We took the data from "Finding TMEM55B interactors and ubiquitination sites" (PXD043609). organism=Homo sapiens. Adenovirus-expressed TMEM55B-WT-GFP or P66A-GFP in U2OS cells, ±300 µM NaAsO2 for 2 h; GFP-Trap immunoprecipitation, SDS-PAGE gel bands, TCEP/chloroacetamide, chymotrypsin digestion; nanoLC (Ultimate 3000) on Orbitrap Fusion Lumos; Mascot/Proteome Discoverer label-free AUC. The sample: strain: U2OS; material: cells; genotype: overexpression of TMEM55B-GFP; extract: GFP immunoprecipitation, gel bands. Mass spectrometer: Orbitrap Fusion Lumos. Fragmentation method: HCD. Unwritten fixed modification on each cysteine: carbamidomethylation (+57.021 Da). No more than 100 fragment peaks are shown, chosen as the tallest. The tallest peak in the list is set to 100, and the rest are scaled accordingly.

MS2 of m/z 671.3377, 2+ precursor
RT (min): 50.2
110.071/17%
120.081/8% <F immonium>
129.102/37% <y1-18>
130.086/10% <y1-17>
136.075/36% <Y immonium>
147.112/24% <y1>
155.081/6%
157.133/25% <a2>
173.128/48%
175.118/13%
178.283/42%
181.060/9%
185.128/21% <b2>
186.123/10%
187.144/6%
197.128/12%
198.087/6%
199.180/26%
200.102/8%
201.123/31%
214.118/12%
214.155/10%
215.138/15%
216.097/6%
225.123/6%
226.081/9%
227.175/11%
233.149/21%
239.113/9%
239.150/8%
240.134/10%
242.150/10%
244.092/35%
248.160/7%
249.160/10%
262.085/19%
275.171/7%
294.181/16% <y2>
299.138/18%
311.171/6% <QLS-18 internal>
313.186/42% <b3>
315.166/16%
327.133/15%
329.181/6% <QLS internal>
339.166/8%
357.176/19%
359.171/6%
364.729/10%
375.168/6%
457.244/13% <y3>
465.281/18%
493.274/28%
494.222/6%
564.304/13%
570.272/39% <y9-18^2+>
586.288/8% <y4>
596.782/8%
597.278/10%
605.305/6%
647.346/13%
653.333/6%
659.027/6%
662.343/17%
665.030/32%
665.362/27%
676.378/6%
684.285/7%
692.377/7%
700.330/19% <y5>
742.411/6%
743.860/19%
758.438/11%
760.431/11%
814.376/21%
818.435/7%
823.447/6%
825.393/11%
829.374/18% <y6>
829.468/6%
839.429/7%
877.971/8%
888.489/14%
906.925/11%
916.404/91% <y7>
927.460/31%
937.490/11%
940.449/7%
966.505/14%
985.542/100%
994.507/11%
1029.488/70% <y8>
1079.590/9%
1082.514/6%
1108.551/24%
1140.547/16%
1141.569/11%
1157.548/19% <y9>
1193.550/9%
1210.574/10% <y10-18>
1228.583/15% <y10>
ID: LAQLSENEYFK, 0.99
Mods: none
Formula: C61H92N14O20
Calculated mass: 1340.6612 Da
Error: -0.3 ppm
Share of listed intensity explained: 32%
Cleavages seen: 10 of 10
Taxon: Homo sapiens
Order not shown by the fragments: none